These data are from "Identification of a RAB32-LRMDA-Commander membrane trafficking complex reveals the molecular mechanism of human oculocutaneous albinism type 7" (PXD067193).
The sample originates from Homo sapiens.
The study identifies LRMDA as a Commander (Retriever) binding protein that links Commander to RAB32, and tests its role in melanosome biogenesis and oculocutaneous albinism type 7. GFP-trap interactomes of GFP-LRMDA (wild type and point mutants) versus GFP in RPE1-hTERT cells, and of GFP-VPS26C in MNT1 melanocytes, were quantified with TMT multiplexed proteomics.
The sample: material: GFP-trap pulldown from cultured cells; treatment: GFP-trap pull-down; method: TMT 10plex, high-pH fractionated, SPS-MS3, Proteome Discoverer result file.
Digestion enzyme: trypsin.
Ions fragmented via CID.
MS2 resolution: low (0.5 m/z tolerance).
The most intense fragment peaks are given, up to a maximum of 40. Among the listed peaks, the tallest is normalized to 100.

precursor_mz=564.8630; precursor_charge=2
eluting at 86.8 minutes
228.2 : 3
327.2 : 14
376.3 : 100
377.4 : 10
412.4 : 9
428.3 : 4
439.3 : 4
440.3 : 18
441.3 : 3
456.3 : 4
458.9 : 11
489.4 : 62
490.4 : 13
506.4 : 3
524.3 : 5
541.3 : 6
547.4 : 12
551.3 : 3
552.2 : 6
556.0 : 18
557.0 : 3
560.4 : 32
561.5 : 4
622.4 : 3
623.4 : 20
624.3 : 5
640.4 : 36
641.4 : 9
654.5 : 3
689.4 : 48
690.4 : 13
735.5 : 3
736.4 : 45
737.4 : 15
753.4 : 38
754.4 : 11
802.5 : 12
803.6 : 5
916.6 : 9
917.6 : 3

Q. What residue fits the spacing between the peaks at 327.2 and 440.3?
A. The gap comes to 113.1. The residue that fits is leucine or isoleucine (L/I), residue mass 113.1.

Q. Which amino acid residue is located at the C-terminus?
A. K, that is, lysine.

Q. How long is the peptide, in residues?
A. Number of residues: 8.

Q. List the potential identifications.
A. VLNLEALK(+229.16)
Confidence: 99%

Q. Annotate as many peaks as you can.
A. {"b3": 327.2, "y1": 376.3, "y1 isotope": 377.4, "b4": 440.3, "b4 isotope": 441.3, "y6 2+": 458.9, "y2": 489.4, "y2 isotope": 490.4, "y7-H2O 2+": 506.4, "a5": 541.3, "b5-H2O": 551.3, "b5-NH3": 552.2, "p-H2O 2+": 556.0, "y3": 560.4, "y3 isotope": 561.5, "b6-H2O": 622.4, "b6-NH3": 623.4, "b6-NH3 isotope": 624.3, "b6": 640.4, "b6 isotope": 641.4, "y4": 689.4, "y4 isotope": 690.4, "b7-H2O": 735.5, "b7-NH3": 736.4, "b7-NH3 isotope": 737.4, "b7": 753.4, "b7 isotope": 754.4, "y5": 802.5, "y5 isotope": 803.6, "y6": 916.6, "y6 isotope": 917.6}